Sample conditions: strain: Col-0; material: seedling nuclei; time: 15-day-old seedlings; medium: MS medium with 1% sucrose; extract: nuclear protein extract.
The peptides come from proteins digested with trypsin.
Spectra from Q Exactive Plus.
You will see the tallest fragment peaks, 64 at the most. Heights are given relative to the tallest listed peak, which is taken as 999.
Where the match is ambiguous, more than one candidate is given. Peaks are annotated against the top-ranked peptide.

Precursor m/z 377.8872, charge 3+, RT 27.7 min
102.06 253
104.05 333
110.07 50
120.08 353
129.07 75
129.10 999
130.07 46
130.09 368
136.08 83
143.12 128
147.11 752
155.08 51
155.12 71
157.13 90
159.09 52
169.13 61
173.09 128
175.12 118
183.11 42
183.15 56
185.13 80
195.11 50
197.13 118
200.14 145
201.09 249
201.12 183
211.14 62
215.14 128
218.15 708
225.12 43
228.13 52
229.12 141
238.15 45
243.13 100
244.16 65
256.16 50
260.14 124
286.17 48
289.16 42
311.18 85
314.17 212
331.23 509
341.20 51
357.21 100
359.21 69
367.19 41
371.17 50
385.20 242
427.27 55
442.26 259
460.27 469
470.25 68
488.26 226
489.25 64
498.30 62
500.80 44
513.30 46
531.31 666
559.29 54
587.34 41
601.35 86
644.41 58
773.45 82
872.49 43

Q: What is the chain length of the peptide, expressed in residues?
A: 10 residues long.

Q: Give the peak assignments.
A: 102.06 = E immonium, 104.05 = M immonium, 129.10 = y1-H2O, 130.09 = y1-NH3, 147.11 = y1, 157.13 = IA-CO internal, 173.09 = AE-CO internal, 185.13 = IA internal, 200.14 = y2-H2O, 201.09 = AE internal, 201.12 = y2-NH3, 215.14 = EI-CO internal, 218.15 = y2, 225.12 = EI-H2O internal, 229.12 = VE internal, 243.13 = EI internal, 260.14 = b2, 314.17 = EIA internal, 331.23 = y3, 341.20 = b3-H2O, 357.21 = KVE internal, 359.21 = b3, 385.20 = AELA internal, 442.26 = y4-H2O, 460.27 = y4, 470.25 = b4-H2O, 488.26 = b4, 500.80 = y9 2+, 513.30 = y5-H2O, 531.31 = y5, 601.35 = b5, 644.41 = y6, 773.45 = y7, 872.49 = y8

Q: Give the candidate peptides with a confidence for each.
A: MKVEIAELAK 99%

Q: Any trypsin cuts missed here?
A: 1 missed, following K2.

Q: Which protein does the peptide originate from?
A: Probable mitochondrial-processing peptidase subunit alpha-1, mitochondrial (MPPalpha1, Q9ZU25), residues 198 to 207 (shared; other genes: 2).

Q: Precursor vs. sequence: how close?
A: Calculated m/z: 377.8863; error: +2.5 ppm.